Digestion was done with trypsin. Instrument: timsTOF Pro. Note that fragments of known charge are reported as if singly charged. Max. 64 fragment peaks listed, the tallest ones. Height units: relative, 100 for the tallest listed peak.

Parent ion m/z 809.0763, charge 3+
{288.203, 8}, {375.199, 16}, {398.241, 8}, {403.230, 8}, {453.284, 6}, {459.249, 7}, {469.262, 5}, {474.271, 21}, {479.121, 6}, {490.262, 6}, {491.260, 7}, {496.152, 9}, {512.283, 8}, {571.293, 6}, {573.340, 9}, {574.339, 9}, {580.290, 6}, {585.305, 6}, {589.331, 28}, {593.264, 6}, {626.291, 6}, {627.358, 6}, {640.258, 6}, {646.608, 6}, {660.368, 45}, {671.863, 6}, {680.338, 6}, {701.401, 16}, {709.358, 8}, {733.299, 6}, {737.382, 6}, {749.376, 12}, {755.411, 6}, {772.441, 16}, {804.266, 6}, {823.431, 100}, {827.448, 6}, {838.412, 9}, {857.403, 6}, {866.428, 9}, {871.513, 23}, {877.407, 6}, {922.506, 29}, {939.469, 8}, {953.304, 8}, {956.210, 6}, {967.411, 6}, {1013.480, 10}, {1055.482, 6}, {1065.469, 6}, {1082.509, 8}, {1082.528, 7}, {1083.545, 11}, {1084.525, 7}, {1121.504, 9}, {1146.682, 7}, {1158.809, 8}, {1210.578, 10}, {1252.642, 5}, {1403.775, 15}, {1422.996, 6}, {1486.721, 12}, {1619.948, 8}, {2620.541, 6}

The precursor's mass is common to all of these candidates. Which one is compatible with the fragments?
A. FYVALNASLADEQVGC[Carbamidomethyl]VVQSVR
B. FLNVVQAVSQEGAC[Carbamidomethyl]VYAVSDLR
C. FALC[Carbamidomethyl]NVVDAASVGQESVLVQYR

B
Matches (b and y ions) = 1 for A, 15 for B and 0 for C.

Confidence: confident, 99%
Assigned peaks: y2 at 288.203; b3 at 375.199; internal-VVQA at 398.241; y3 at 403.230; b4 at 474.271; y4 at 490.262; b5 at 573.340; y5 at 589.331; y6 at 660.368; b6 at 701.401; b7-NH3 at 755.411; b7 at 772.441; y7 at 823.431; b8 at 871.513; y8 at 922.506; y9 at 1082.528; y11 at 1210.578